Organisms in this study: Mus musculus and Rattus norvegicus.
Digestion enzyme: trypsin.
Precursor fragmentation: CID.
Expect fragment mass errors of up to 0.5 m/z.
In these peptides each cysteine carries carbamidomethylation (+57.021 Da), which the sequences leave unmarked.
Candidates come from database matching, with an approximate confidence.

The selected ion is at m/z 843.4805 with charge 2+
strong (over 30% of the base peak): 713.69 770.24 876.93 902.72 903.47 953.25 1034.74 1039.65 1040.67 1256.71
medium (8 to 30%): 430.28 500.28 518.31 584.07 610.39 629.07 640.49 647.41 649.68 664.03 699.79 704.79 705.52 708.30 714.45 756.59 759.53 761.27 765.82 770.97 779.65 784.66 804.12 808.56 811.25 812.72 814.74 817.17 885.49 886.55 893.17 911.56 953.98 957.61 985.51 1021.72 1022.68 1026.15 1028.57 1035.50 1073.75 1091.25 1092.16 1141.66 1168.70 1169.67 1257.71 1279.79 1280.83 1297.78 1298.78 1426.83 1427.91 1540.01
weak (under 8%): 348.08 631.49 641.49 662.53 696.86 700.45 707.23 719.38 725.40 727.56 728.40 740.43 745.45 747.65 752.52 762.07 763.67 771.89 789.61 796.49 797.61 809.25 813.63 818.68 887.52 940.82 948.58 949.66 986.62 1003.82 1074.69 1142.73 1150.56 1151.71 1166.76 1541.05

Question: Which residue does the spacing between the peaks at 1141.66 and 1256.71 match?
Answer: The match is aspartate (D): gap 115.05, residue mass 115.03.

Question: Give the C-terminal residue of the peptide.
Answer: Lysine [K].

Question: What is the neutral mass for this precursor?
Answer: Multiplying (m/z − 1.00728) by 2 gives a neutral mass of 1684.946 Da.

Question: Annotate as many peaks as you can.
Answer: 430.28 is y4 | 1039.65 is y9 | 1168.70 is y10 +E | 1297.78 is y11 +E | 649.68 is y11++ | 713.69 is y12++ +K | 770.24 is y13++ +L | 518.31 is b4 | 647.41 is b5 +E | 1028.57 is b8 +PQR | 1141.66 is b9 +L | 1256.71 is b10 +D | 1426.83 is b12 +GL | 1540.01 is b13 +L | 796.49 is y7-H2O | 797.61 is y7-NH3 | 500.28 is b4-H2O | 640.49 is y6-H2O or y11-H2O++ | 1040.67 is y9 isotope | 1142.73 is b9 isotope | 1169.67 is y10 isotope | 1257.71 is b10 isotope | 1298.78 is y11 isotope | 1427.91 is b12 isotope | 1541.05 is b13 isotope

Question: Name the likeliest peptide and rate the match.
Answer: FLKEEPQRLDGLLK 99%

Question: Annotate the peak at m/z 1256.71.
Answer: The peak at m/z 1256.71 is the ion b10, which here means the first 10 residues (FLKEEPQRLD), charge 1+.

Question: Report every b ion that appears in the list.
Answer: b4, b5, b8, b9, b10, b12 and b13.